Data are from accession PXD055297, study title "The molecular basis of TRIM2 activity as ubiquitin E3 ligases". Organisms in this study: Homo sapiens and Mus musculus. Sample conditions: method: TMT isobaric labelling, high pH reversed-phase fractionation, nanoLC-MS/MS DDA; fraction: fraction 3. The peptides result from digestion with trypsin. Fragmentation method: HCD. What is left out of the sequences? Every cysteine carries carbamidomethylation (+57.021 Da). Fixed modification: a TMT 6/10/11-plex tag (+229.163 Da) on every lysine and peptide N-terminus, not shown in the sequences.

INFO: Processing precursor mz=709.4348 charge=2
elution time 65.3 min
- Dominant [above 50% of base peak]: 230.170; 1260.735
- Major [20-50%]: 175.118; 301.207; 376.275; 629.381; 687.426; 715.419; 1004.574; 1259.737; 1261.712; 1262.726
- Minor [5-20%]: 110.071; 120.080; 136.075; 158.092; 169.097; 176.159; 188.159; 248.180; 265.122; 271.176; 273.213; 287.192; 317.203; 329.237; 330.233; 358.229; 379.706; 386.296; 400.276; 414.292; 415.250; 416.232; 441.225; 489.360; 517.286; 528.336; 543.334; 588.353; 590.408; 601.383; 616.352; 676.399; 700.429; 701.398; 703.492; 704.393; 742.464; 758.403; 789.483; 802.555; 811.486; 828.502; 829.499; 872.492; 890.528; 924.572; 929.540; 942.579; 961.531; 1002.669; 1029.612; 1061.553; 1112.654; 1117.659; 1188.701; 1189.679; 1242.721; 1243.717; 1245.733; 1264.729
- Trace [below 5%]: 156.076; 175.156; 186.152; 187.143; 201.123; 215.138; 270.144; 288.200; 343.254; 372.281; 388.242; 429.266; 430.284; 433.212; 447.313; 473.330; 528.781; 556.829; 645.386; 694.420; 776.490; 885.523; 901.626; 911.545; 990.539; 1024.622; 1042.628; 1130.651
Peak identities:
158.092	y1-NH3
175.118	y1
230.170	tag ion
271.176	y2-NH3
273.213	a1
288.200	y2
301.207	b1
386.296	a2
414.292	b2
528.336	b3
601.383	a4
629.381	b4
676.399	y6
700.429	prec-H2O(2+)
742.464	b5
789.483	y7
811.486	b6-H2O
829.499	b6
890.528	y8
924.572	b7-H2O
942.579	b7
1004.574	y9
1029.612	b8
1112.654	b9-H2O
1117.659	y10
1130.651	b9
Suggested sequence: AINTLSLSTIR
Chance of being right: 0.99
Formula: C59[13C]4H113N16[15N]O19
Calculated monoisotopic mass: 1416.8503 Da
Precursor mass error: +3.3 ppm
Matched intensity: 38%
Protein: Negative elongation factor B (Nelfb, Q8C4Y3)
Position in protein: 310-320
Measured neutral mass: 1416.855 Da
Peptide ends: one end was not made by the enzyme
Order taken from the database: none